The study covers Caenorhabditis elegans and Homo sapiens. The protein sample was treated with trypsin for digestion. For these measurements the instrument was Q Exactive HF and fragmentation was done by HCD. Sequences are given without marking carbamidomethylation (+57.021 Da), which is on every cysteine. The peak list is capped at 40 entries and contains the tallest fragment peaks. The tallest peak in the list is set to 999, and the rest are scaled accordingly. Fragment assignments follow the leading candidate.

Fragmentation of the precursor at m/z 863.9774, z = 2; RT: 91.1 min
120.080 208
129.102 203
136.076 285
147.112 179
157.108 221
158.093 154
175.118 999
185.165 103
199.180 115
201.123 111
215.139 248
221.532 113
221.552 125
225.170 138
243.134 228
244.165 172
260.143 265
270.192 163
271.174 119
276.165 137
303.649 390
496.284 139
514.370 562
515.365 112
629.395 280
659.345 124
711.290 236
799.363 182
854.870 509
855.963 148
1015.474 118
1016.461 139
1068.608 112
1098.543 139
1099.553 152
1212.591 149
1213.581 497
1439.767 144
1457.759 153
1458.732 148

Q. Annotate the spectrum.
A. y1 175.118, y4 514.370, y5 629.395, y9 1068.608, y12 1457.759, b2 270.192, b4 496.284, b5 659.345, b9 1098.543, b10 1213.581, b12 1439.767, y1-18 157.108, y1-17 158.093, y2-17 271.174, Imm-Y 136.076, b9 13C 1099.553

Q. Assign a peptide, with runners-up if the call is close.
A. RLPEYPQVDDLLLR
P(correct): 0.99